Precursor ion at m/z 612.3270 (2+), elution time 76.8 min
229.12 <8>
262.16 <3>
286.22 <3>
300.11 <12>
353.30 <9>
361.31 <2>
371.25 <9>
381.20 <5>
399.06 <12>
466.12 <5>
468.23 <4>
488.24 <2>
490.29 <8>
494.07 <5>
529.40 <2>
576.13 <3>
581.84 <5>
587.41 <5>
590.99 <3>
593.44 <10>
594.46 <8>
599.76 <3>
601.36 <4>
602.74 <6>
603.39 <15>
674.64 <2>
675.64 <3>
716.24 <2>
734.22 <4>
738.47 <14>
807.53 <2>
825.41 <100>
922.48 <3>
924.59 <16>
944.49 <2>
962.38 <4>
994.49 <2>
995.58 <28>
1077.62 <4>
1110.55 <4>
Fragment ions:
y7	825.41
y9	995.58
y8	924.59
p-18^2	603.39
y6	738.47
b4	399.06
b3	300.11
a4	371.25
b2	229.12
b4-18	381.20
y10	1110.55
b5-18	468.23
Suggested sequence: IDAVSLEEVDK[Label:13C(6)] (very strong)
Mods: a heavy SILAC label on K11
Elemental formula: C46[13C]6H88N12O21
Theoretical neutral mass: 1222.6388 Da
Error: +0.5 ppm
Matched intensity: 67%
Bond coverage: 5 of 10
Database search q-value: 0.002
Protein match: Ribosome-interacting GTPase 2 (RBG2, P53295)
Protein positions: 252-262
Protein's organism: Saccharomyces cerevisiae
Observed mass: 1222.639 Da
Order not fixed by the main ion series: L6-K11

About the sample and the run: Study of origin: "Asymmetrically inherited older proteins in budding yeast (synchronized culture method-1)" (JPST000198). Organism: Saccharomyces cerevisiae. Conditions of this sample: material: daughter cells; treatment: alpha-factor synchronization; time: one cell cycle after G1 release; fraction: fraction 1. Protein cleavage by trypsin. Measurements were performed with LTQ Orbitrap as the instrument. Fragment masses are of low resolution, good to about 0.5 m/z.